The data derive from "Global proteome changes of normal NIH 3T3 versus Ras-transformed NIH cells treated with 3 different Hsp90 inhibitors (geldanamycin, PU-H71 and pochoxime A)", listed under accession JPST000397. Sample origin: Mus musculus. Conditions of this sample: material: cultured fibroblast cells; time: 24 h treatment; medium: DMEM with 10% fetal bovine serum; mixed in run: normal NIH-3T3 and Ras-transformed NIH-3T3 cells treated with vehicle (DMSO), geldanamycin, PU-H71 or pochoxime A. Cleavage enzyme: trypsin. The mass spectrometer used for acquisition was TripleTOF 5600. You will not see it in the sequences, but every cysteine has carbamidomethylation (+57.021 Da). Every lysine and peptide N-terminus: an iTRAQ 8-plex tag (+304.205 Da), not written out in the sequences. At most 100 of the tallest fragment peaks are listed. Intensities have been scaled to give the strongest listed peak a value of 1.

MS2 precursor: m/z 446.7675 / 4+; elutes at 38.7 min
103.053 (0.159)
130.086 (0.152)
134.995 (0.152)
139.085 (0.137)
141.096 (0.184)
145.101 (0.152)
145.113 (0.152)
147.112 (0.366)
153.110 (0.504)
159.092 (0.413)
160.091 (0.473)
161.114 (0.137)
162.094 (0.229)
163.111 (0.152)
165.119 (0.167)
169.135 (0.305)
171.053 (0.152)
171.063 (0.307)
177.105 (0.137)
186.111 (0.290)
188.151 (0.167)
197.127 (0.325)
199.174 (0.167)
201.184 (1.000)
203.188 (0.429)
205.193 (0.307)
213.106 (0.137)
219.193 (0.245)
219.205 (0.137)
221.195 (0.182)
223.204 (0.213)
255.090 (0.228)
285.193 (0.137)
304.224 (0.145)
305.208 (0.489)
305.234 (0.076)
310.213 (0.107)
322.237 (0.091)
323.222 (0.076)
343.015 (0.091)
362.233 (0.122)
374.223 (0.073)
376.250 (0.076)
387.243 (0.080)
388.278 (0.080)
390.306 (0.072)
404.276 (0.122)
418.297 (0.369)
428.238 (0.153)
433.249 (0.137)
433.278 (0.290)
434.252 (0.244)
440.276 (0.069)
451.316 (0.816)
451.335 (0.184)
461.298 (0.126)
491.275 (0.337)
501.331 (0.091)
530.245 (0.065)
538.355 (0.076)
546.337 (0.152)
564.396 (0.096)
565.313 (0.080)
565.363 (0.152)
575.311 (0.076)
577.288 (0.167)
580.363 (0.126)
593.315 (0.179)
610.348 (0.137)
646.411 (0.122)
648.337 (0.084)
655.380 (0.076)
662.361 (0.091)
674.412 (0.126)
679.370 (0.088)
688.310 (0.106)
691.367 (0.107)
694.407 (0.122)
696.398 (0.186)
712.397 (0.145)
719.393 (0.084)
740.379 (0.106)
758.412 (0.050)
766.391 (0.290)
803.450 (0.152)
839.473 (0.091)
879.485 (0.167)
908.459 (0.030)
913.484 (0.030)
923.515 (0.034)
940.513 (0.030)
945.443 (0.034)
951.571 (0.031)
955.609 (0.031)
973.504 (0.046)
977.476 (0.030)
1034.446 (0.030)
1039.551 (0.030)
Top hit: EGFQLLLNNK
Estimated confidence: high
Could also be: n/a
Modified residues: only the fixed ones
Precursor error: -2.5 ppm
Intensity explained: 13%
Stretches of unproven order: F3-Q4, L6-N8
Ion assignments: y1 at 451.316, b2 at 491.275, b4 at 766.391, b1 at 434.252, b5 at 879.485, y2 at 565.363, a3 at 610.348